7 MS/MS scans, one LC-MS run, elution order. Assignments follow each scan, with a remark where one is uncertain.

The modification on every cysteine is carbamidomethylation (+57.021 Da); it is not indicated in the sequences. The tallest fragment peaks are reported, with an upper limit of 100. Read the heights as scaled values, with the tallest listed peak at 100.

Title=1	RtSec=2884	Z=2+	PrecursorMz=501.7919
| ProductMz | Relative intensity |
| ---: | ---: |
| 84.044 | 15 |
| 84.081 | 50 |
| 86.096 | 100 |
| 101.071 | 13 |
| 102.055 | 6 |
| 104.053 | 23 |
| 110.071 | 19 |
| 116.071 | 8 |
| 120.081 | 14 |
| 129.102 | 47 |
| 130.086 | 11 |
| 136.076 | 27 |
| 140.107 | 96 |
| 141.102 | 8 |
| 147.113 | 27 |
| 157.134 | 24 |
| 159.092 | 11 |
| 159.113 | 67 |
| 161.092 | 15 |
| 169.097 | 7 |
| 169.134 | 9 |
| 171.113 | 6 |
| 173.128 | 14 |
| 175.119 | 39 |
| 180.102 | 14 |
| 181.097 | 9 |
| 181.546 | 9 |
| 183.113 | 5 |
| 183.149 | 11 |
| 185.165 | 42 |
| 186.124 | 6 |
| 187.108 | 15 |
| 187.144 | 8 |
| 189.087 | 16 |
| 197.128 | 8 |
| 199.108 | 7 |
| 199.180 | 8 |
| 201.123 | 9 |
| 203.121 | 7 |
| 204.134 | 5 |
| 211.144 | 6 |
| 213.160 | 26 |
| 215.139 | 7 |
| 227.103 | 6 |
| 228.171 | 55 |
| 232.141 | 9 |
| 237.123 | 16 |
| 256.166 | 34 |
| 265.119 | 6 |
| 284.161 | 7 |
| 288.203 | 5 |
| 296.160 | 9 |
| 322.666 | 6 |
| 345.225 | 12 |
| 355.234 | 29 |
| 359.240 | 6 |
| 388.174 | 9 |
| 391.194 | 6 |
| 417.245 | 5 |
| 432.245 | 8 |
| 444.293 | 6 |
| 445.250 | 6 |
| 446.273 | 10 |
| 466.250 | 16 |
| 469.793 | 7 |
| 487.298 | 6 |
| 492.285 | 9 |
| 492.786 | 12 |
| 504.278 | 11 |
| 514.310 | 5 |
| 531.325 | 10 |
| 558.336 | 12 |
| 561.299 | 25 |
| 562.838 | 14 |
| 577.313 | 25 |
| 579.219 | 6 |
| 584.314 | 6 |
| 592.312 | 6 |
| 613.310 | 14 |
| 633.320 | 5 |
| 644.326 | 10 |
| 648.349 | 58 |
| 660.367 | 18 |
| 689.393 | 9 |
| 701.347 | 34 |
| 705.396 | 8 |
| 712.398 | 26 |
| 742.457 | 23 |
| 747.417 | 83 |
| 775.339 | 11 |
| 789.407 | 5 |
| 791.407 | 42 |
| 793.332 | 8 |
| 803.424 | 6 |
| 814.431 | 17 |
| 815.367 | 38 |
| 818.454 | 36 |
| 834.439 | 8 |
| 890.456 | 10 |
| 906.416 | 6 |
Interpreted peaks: y1 = 175.119 | y2 = 359.240 | y3 = 446.273 | y4 = 577.313 | y5 = 648.349 | y6 = 747.417 | y7 = 818.454 | b2 = 256.166 | b3 = 355.234 | a1 = 157.134 | a2 = 228.171 | prec-H2O++ = 492.786 | immonium M = 104.053
Ranking:
  K[+56.0262]AVAMSK[+56.0262]R: 0.85

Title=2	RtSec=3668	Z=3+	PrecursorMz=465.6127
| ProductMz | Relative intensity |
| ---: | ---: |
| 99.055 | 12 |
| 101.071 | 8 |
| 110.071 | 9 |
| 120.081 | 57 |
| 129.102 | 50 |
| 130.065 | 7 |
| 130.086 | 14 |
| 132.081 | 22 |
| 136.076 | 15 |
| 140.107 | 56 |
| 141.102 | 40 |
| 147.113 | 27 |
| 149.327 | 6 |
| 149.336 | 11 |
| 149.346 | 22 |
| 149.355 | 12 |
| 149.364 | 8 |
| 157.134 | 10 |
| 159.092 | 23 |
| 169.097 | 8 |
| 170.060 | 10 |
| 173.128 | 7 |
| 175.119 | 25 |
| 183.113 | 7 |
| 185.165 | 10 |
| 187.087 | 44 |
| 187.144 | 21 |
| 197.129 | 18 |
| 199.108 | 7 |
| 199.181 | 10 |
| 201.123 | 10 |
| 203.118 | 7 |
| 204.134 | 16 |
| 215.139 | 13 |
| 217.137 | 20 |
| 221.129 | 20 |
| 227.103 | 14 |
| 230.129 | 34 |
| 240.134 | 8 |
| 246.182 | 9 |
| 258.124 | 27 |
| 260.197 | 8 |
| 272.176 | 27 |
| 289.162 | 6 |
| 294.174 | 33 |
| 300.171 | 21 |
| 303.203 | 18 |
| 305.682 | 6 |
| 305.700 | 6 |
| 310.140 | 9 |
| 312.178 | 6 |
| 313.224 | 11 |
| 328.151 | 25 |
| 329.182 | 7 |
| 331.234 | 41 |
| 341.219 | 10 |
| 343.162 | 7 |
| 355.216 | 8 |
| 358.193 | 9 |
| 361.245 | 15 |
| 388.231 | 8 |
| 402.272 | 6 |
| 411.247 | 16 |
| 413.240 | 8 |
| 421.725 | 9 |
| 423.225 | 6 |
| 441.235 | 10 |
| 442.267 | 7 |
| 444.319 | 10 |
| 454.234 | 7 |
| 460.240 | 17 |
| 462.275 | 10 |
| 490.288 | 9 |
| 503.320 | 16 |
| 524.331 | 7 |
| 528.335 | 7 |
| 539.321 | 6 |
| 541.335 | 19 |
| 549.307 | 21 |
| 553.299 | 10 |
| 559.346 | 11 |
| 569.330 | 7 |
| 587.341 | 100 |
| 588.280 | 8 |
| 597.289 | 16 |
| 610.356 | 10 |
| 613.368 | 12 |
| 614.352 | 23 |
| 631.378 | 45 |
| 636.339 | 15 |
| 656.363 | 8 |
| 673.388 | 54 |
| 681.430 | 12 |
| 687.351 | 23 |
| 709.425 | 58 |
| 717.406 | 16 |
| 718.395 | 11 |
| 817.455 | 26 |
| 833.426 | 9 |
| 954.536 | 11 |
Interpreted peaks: y1 = 147.113 | y2 = 260.197 | y3 = 361.245 | y4 = 490.288 | y5 = 587.341 | y5++ = 294.174 | b2 = 313.224 | b3 = 442.267 | b4 = 541.335 | b6 = 709.425 | b6++ = 355.216 | y1-H2O = 129.102 | y1-NH3 = 130.086 | y5-H2O = 569.330 | a1 = 157.134 | a6 = 681.430
Ranking:
  K[+56.0262]KEVPAVPETLK: 0.70
  KK[+56.0262]EVPAVPETLK: 0.15
Too few site-determining ions to place the modification firmly.

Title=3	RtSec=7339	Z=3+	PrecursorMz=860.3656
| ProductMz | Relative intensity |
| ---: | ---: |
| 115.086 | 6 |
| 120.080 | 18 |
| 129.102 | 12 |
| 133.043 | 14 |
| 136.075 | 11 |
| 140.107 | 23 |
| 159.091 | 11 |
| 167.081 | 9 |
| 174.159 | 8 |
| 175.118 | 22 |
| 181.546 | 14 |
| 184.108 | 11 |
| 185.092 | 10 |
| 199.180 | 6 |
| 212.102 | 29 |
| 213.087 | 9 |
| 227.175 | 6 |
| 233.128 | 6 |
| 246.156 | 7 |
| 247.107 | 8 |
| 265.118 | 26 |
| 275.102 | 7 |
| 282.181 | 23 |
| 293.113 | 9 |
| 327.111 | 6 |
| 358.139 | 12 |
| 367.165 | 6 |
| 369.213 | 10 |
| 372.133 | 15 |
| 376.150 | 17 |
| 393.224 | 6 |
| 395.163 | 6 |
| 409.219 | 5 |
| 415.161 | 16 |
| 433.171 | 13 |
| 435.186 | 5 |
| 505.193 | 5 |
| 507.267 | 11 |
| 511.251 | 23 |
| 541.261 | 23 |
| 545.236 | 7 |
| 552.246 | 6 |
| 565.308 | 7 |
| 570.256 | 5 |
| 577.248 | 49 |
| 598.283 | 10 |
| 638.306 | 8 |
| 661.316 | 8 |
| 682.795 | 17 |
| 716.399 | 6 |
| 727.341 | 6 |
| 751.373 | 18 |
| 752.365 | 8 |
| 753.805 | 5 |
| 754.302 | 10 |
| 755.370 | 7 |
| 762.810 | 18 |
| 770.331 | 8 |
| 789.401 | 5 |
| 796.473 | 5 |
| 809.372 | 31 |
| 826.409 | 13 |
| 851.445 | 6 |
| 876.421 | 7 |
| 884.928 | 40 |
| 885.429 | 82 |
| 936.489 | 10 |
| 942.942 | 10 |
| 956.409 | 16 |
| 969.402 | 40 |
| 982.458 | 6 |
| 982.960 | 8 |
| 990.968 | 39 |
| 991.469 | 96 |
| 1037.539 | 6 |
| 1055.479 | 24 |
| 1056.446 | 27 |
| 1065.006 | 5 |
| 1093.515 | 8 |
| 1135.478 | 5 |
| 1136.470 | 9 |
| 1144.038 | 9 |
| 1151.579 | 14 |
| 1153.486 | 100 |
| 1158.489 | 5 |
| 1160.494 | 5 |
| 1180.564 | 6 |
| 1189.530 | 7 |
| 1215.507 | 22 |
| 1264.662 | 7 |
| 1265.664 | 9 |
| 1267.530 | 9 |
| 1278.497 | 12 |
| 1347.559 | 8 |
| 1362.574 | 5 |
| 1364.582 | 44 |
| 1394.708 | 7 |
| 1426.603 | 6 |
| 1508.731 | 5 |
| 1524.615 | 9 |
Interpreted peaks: y1 = 175.118 | y2 = 246.156 | y3 = 393.224 | y4 = 507.267 | y5 = 638.306 | y7 = 809.372 | y8 = 969.402 | y10 = 1153.486 | y10++ = 577.248 | y11 = 1267.530 | y12 = 1364.582 | y12++ = 682.795 | y13 = 1524.615 | y13++ = 762.810 | b5 = 511.251 | b6 = 598.283 | b8 = 770.331 | b9 = 956.409 | b10 = 1055.479 | b11 = 1215.507 | b13 = 1426.603 | y10-H2O = 1135.478 | y10-NH3 = 1136.470 | y12-NH3 = 1347.559 | y13-NH3++ = 754.302 | internal PK[+56.0262]S = 369.213 | internal CPN = 372.133 | internal PK[+56.0262]SGD = 541.261 | internal PK[+56.0262]SGDW = 727.341 | immonium F = 120.080 | immonium C(cam) = 133.043 | immonium W = 159.091
Ranking:
  GGDPK[+56.0262]SGDWVCPNPSCGNMNFAR: 0.80

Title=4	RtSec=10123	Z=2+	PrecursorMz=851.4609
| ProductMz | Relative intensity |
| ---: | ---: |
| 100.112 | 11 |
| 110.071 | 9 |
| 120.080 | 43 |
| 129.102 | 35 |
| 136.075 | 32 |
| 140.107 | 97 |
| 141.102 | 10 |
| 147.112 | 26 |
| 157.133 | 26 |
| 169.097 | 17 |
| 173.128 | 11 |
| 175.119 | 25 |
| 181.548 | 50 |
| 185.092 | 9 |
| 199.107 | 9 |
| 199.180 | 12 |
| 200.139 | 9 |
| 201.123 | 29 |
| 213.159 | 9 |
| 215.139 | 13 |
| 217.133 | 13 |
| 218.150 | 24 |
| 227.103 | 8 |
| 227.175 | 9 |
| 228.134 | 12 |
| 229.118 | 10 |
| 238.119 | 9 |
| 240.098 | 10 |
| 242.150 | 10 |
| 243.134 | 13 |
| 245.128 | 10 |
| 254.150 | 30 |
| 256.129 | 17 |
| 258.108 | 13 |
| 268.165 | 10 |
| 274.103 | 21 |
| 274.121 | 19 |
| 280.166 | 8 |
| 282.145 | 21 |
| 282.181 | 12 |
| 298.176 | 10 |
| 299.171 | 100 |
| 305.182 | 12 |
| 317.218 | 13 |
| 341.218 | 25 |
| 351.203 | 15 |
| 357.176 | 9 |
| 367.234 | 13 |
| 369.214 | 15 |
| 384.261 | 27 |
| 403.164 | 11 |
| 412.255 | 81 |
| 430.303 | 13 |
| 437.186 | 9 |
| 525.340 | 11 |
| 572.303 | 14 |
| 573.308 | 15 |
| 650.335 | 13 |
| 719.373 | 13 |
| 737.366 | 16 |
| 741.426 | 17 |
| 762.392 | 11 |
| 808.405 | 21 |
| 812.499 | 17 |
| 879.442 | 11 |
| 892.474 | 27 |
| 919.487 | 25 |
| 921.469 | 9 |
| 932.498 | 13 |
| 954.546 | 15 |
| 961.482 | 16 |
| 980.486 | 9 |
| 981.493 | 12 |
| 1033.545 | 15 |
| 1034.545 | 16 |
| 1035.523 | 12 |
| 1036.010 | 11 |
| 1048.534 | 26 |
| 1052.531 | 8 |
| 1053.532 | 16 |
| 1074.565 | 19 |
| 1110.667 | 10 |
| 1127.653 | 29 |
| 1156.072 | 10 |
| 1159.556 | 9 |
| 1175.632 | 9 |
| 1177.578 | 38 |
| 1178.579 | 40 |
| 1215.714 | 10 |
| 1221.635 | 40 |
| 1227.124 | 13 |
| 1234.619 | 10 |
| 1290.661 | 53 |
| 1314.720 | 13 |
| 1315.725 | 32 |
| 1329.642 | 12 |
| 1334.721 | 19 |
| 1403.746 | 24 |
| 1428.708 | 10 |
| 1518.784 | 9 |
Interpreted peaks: y1 = 147.112 | y2 = 218.150 | y3 = 317.218 | y4 = 430.303 | y6 = 719.373 | y8 = 919.487 | y9 = 1048.534 | y10 = 1177.578 | y11 = 1290.661 | y12 = 1403.746 | b2 = 299.171 | b3 = 412.255 | b4 = 525.340 | y1-H2O = 129.102 | y2-H2O = 200.139 | y2-NH3 = 201.123 | y10-H2O = 1159.556 | b2-NH3 = 282.145 | a1 = 157.133 | a3 = 384.261 | internal NIL = 341.218 | internal LCE = 403.164 | y10 13C = 1178.579
Ranking:
  K[+56.0262]NILEESLCELVAK: 0.90

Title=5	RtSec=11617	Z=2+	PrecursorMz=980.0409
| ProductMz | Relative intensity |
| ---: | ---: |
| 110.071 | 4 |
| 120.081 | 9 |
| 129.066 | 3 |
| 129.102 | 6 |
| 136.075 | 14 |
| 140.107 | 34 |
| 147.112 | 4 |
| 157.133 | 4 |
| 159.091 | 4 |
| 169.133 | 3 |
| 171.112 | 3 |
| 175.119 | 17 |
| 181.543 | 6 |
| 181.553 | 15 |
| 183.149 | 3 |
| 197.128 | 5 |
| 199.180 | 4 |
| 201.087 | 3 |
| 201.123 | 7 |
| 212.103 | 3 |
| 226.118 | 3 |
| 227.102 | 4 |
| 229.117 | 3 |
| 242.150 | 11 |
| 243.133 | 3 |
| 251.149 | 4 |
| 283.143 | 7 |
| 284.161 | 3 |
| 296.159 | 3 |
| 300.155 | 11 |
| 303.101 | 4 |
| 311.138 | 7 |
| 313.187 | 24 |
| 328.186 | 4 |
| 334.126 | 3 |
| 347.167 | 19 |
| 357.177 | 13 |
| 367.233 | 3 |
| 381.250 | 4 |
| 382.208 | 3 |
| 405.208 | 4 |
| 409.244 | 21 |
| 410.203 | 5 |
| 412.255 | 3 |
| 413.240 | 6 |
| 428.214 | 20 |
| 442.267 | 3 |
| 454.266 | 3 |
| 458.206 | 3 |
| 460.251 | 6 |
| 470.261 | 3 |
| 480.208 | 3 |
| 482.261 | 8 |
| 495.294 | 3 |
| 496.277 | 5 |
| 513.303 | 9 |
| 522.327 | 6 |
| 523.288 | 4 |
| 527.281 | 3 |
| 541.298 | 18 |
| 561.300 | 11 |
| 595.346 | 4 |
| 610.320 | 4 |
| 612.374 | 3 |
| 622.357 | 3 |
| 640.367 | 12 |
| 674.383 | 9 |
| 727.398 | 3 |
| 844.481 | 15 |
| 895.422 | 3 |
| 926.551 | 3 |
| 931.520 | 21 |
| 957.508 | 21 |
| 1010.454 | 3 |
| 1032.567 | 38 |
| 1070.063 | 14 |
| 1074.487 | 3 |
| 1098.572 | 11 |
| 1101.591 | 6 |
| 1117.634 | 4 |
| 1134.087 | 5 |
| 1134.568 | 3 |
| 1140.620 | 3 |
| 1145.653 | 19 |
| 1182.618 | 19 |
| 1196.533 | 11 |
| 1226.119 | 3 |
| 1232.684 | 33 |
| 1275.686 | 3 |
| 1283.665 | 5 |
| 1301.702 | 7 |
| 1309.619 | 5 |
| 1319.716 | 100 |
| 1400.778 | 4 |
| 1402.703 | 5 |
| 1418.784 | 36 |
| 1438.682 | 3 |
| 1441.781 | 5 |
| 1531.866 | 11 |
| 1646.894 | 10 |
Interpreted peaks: y1 = 175.119 | y3 = 347.167 | y4 = 460.251 | y5 = 561.300 | y6 = 674.383 | y8 = 844.481 | y9 = 931.520 | y10 = 1032.567 | y11 = 1145.653 | y12 = 1232.684 | y13 = 1319.716 | y14 = 1418.784 | y15 = 1531.866 | y16 = 1646.894 | b2 = 129.066 | b3 = 313.187 | b4 = 428.214 | b5 = 541.298 | b6 = 640.367 | b7 = 727.398 | y13-H2O = 1301.702 | y14-H2O = 1400.778 | b3-NH3 = 296.159 | b4-H2O = 410.203 | b5-H2O = 523.288 | b6-H2O = 622.357 | b11-NH3 = 1098.572 | a5 = 513.303 | a6 = 612.374 | internal GL = 171.112 | internal SL = 201.123 | internal DL = 229.117 | internal GK[+56.0262] = 242.150 | internal K[+56.0262]D = 300.155 | internal DLV = 328.186 | internal GK[+56.0262]D = 357.177 | internal K[+56.0262]DL = 413.240 | internal GK[+56.0262]DL = 470.261
Ranking:
  AGK[+56.0262]DLVSSLTSGLLTIGDR: 0.90

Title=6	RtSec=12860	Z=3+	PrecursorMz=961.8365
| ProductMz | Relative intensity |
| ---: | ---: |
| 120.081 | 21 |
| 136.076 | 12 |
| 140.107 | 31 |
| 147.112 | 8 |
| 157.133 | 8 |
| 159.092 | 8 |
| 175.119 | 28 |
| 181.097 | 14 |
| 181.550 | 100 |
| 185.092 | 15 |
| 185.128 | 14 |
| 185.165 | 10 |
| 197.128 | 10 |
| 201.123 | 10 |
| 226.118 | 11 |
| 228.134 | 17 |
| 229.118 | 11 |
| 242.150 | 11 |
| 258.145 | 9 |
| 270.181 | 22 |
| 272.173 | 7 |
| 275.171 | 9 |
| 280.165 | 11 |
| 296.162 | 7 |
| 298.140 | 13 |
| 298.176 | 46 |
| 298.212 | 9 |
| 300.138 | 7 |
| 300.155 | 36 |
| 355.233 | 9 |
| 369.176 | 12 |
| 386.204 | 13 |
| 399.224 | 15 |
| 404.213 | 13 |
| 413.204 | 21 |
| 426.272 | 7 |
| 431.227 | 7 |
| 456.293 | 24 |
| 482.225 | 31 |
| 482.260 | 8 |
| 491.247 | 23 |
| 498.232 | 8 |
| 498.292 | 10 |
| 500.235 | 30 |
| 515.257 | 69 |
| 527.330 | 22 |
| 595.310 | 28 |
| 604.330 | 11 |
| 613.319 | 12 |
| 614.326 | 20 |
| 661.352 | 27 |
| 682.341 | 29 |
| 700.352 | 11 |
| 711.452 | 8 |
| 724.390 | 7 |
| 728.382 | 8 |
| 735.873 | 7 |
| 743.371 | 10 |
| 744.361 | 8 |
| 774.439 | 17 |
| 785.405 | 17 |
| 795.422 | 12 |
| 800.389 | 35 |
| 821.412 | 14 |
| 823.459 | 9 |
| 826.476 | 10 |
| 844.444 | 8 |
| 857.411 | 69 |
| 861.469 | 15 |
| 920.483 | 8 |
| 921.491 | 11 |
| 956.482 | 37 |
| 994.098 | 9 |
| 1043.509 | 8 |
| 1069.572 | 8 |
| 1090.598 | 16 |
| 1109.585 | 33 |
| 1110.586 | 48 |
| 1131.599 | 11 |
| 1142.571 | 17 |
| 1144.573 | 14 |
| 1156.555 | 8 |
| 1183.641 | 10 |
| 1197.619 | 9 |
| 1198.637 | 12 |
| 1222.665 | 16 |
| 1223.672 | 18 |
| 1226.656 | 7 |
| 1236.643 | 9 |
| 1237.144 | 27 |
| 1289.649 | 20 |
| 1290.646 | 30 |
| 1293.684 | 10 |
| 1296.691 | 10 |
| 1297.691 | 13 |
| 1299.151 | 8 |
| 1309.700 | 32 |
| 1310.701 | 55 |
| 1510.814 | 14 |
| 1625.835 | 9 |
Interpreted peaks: y1 = 175.119 | y4 = 515.257 | y5 = 614.326 | y6 = 743.371 | y7 = 800.389 | y8 = 857.411 | y9 = 956.482 | y10 = 1069.572 | y11 = 1197.619 | y12 = 1296.691 | b3 = 270.181 | b4 = 399.224 | b10 = 1043.509 | b11 = 1142.571 | b12 = 1289.649 | y4-NH3 = 498.232 | a2 = 185.165 | internal PTV-H2O = 280.165 | internal PTV = 298.176 | internal IGE = 300.155 | immonium F = 120.081 | b12 13C = 1290.646 | y12 13C = 1297.691
Ranking:
  VIGEPTSLMDVFPTVVQLVGGEVPQDR via the M+1 peak: 0.90

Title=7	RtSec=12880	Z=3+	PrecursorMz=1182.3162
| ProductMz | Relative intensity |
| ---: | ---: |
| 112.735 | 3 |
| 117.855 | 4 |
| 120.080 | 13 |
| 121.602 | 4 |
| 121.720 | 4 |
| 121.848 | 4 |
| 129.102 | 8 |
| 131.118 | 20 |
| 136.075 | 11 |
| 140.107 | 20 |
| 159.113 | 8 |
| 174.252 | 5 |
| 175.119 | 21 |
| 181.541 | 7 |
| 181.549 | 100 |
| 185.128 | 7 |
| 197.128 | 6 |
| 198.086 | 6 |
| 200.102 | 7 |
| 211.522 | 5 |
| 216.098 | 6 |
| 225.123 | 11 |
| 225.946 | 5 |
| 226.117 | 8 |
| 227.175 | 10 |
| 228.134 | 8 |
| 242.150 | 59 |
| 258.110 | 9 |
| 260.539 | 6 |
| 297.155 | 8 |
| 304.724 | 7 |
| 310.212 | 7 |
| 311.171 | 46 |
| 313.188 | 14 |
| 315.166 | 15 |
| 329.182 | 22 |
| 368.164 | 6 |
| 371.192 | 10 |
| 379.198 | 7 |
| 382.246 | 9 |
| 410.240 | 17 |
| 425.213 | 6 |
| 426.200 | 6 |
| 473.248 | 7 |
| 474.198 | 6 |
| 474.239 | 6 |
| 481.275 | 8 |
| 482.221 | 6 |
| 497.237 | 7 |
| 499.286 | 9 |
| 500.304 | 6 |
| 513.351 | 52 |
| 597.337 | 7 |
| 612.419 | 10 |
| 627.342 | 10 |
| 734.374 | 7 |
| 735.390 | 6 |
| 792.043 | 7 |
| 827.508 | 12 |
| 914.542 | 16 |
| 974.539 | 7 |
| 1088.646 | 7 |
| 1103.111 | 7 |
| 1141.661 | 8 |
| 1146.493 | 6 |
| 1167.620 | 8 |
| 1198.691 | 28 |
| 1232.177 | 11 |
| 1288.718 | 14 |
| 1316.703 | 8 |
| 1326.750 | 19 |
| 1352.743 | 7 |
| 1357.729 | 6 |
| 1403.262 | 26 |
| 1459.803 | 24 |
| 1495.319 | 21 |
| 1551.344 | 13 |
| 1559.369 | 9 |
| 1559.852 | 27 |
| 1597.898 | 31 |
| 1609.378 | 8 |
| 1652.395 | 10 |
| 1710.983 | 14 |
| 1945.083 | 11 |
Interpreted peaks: y1 = 175.119 | y4 = 513.351 | y5 = 612.419 | y7 = 827.508 | y8 = 914.542 | y10 = 1141.661 | y11 = 1198.691 | y12 = 1326.750 | y14 = 1597.898 | y15 = 1710.983 | y17 = 1945.083 | y19++ = 1103.111 | y23++ = 1352.743 | y25++ = 1459.803 | y26++ = 1495.319 | y29++ = 1652.395 | b2 = 242.150 | b3 = 329.182 | b6 = 627.342 | b2-NH3 = 225.123 | b3-H2O = 311.171 | b4-H2O = 410.240 | internal AL = 185.128 | internal VP = 197.128 | internal QS-H2O = 198.086 | internal QA = 200.102 | internal QS = 216.098 | internal VQ = 228.134 | internal QE = 258.110 | internal QSV-H2O = 297.155 | internal VPL = 310.212 | internal K[+56.0262]Q = 313.188 | internal QSV = 315.166 | internal EIQ = 371.192 | immonium F = 120.080
Ranking:
  LQSVQALTEIQEFISFISK[+56.0262]QGNLSSQVPLKR: 0.85

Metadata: Organisms in this study: Escherichia coli and Homo sapiens. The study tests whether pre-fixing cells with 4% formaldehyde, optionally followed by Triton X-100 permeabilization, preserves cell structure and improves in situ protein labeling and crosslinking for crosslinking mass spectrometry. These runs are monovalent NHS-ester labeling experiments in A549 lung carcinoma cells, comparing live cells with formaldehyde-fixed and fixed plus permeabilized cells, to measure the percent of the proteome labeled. The sample: strain: A549; material: cells; treatment: 4% formaldehyde fixation; dose: 1 mM labeling reagent; time: 30 min labeling; medium: Ham's F-12K with 10% FBS. Peptides were produced with trypsin as the protease. Peptides were fragmented with HCD and the spectra were recorded on Orbitrap Eclipse.